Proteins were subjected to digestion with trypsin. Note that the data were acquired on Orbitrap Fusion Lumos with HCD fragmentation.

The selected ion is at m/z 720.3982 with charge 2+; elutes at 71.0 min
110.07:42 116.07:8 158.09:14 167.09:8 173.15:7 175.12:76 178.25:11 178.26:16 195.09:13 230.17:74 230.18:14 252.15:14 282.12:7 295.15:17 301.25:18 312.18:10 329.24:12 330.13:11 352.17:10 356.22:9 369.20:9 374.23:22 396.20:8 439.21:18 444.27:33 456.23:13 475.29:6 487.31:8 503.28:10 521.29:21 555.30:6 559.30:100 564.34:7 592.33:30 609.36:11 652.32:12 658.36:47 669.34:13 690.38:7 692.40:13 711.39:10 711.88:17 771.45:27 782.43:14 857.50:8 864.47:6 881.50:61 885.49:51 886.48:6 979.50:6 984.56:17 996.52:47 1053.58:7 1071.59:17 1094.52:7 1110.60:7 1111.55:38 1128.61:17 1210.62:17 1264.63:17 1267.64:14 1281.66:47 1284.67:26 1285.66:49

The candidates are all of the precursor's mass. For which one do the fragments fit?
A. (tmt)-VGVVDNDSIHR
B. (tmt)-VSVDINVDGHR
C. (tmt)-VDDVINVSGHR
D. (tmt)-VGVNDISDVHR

C ((tmt)-VDDVINVSGHR). b and y ions matched in the spectrum: 5 for A, 8 for B, 19 for C and 5 for D.

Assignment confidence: near certain
Labelled peaks:
- imm. H, 110.07
- y1-NH3, 158.09
- internal-GH-CO, 167.09
- y1, 175.12
- internal-GH, 195.09
- intact tag, 230.17
- internal-SGH, 282.12
- y2-NH3, 295.15
- a1, 301.25
- y2, 312.18
- b1, 329.24
- internal-DDV, 330.13
- y3-NH3, 352.17
- y3, 369.20
- y4-NH3, 439.21
- b2, 444.27
- y4, 456.23
- y5, 555.30
- b3, 559.30
- y6-NH3, 652.32
- b4, 658.36
- y6, 669.34
- p-H2O++, 711.39
- p-NH3++, 711.88
- b5, 771.45
- y7, 782.43
- a6, 857.50
- y8-NH3, 864.47
- y8, 881.50
- b6, 885.49
- y9-NH3, 979.50
- b7, 984.56
- y9, 996.52
- b8-H2O, 1053.58
- b8, 1071.59
- y10-NH3, 1094.52
- b9-H2O, 1110.60
- y10, 1111.55
- b9, 1128.61